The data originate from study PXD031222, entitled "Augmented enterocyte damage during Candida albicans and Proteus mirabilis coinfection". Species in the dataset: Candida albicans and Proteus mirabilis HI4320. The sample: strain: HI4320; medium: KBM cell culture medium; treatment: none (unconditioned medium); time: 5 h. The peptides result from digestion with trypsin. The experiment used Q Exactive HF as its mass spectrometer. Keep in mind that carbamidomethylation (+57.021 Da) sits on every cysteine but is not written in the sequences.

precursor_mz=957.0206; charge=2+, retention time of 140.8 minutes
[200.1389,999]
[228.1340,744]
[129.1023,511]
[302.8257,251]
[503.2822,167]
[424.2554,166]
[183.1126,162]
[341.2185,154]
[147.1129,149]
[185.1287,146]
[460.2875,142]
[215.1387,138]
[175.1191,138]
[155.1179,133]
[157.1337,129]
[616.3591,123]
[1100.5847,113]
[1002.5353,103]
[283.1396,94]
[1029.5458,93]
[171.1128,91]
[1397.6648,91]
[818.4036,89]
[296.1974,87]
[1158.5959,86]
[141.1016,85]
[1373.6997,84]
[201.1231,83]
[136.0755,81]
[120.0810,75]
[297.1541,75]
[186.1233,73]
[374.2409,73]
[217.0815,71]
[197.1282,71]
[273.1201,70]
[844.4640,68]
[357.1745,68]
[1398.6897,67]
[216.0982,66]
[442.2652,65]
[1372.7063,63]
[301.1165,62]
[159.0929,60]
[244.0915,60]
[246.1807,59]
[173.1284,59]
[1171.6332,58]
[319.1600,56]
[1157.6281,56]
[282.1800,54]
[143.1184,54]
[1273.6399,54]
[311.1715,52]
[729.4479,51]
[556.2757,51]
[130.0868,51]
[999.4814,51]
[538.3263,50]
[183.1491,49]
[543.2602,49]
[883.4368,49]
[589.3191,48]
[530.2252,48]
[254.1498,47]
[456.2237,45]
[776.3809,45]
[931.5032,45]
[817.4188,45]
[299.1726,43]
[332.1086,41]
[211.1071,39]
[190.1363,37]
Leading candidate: NIITVSNAAGQDLIENIK
How sure: 99%
Not ruled out: none in contention
Chemical formula: C82H141N23O29 | Calculated mass: 1912.0266 Da | Precursor mass error: +0.0 ppm | Matched intensity: 58% | Bonds covered: 13 of 17 | Observed mass: 1912.027 Da | Residues the ladder does not order: N1-I2, S6-N7, G10-Q11, N16-I17
Fragment ions: 147.1129 is y1 +K, 374.2409 is y3 +NI, 503.2822 is y4 +E, 616.3591 is y5 +I, 729.4479 is y6 +L, 844.4640 is y7 +D, 1029.5458 is y9 +GQ, 1100.5847 is y10 +A, 1171.6332 is y11 +A, 1372.7063 is y13 +SN, 228.1340 is b2 +NI, 341.2185 is b3 +I, 442.2652 is b4 +T, 129.1023 is y1-18, 130.0868 is y1-17, 211.1071 is b2-17, 424.2554 is b4-18, 200.1389 is a2, 173.1284 is int. TV-28, 183.1126 is int. TV-18, 197.1282 is int. IT-18, 201.1231 is int. TV, 215.1387 is int. IT, 216.0982 is int. QD-28, 244.0915 is int. QD, 273.1201 is int. SNA, 301.1165 is int. GQD, 357.1745 is int. QDL, 1373.6997 is y13 iso1